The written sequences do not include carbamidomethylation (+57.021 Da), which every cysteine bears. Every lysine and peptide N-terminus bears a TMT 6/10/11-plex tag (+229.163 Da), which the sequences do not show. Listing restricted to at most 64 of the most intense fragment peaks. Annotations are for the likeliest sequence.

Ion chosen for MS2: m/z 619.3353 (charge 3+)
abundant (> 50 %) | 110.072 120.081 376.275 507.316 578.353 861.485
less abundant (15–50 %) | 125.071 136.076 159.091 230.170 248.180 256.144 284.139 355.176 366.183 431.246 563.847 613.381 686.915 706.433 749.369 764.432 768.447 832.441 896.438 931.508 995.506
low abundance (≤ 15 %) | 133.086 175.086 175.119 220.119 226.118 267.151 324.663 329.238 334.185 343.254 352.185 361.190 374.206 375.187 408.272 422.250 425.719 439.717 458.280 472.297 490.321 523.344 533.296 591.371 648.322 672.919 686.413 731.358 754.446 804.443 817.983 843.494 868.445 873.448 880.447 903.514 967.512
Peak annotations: F immonium = 120.08, W immonium = 159.09, intact tag = 230.17, int PW-CO = 256.14, int PW = 284.14, b(1) = 329.24, int PWA = 355.18, y(4)-NH3(2+) = 374.21, y(1) = 376.28, y(5)(2+) = 431.25, y(2) = 507.32, b(3) = 533.30, y(3) = 578.35, b(4) = 648.32, b(5)-H2O = 731.36, b(5) = 749.37, y(4) = 764.43, b(6)-CH4SO = 832.44, y(5) = 861.49, a(6) = 868.45, b(6) = 896.44, b(7)-CH4SO = 931.51, a(7) = 967.51, b(7) = 995.51
Possible sequences:
#1 VGM(+15.99)DTFVPWAMK [0.99]
Formula: C80[13C]8H136N16[15N]2O21S2
Calculated mass: 1854.9778 Da
Precursor error: +3.4 ppm
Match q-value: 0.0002
Protein: Amino acid ABC transporter substrate-binding protein (DQK91_17565, A0A6P1ZCS0)
Precursor neutral mass: 1854.984 Da
Order not fixed by the main ion series: G2-M3

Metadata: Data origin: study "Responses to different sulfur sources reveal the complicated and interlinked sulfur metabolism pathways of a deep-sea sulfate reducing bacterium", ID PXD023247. This sample is of Oceanidesulfovibrio marinus origin. Cleaved with trypsin. Data were collected with HCD fragmentation on Q Exactive Plus.